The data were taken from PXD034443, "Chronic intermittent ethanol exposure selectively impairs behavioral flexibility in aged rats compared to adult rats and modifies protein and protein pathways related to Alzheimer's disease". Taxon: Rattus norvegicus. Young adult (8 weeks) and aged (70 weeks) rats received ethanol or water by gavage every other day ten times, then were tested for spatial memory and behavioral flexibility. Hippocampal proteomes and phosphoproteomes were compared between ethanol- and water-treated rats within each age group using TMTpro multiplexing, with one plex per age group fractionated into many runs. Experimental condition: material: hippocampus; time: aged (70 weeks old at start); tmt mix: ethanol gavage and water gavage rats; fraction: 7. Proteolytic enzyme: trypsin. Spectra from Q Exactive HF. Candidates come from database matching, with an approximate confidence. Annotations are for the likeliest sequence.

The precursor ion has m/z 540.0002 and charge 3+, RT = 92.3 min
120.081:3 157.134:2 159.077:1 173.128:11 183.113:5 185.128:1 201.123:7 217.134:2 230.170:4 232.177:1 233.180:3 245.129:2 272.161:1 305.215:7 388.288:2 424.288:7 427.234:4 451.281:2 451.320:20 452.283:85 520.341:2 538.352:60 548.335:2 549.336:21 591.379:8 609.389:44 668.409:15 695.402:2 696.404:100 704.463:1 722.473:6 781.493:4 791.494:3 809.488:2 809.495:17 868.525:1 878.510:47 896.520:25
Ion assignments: [(451.320, "y1 +K[TMTpro]"), (538.352, "y2 +S"), (609.389, "y3 +A"), (722.473, "y4 +L"), (452.283, "b1 +[TMTpro]-F"), (549.336, "b2 +P"), (696.404, "b3 +F"), (809.488, "b4 +I"), (896.520, "b5 +S"), (520.341, "y2-H2O"), (591.379, "y3-H2O"), (704.463, "y4-H2O"), (791.494, "y5-H2O"), (878.510, "b5-H2O"), (424.288, "a1"), (668.409, "a3"), (781.493, "a4"), (868.525, "a5"), (809.495, "p++"), (157.134, "LA-CO internal"), (159.077, "AS internal"), (173.128, "IS-CO internal"), (183.113, "IS-H2O internal"), (185.128, "LA internal"), (201.123, "IS internal"), (217.134, "PF-CO internal"), (245.129, "PF internal"), (272.161, "SLA internal"), (120.081, "imm F"), (305.215, "cleaved tag")]
Suggested sequence: [TMTpro]-FPFISLASK[TMTpro]
Certainty: 99%
Alternative assignments: nothing close
PTMs: a TMTpro tag on the N-terminus and a TMTpro tag on K9
Intensity explained: 96%
Precursor neutral mass: 1616.979 Da
Residues whose order the peaks leave open: none